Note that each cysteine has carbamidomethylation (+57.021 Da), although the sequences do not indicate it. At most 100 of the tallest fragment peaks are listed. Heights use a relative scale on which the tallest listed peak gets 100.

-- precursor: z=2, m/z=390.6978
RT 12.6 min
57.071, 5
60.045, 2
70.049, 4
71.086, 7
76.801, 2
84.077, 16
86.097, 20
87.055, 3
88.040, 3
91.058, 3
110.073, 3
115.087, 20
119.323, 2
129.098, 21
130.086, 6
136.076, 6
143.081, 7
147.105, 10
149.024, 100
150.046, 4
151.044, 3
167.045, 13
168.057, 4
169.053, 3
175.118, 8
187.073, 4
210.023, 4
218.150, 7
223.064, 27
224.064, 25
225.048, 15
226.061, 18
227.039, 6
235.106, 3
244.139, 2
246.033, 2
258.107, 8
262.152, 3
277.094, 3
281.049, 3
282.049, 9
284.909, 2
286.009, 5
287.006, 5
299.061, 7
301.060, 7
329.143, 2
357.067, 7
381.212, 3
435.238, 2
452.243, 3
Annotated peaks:
218.150: y2
381.212: y3
452.243: y4
143.081: b2
329.143: b4
130.086: y1-NH3
115.087: a2
136.076: imm. Y
First choice: AAGEAYAK
Certainty: 0.90
Formula: C34H53N9O12 | Mass error: -0.4 ppm | Bond coverage: 4 of 7 | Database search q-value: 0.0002 | From protein: Phosphoenolpyruvate-protein phosphotransferase (ptsI, A0A0H2ZMY1) | Protein positions: 243-250 | Measured neutral mass: 779.381 Da | Order not shown by the fragments: G3-E4, A7-K8

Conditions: The study covers Streptococcus pneumoniae TIGR4 and Streptococcus pneumoniae D39. Sample conditions: strain: TIGR4; genotype: wild type; material: cell lysate; extract: size-exclusion fractions 4-5, >10 kDa, SDS-PAGE band. Proteins were proteolysed with trypsin. The experiment used Q Exactive HF as its mass spectrometer.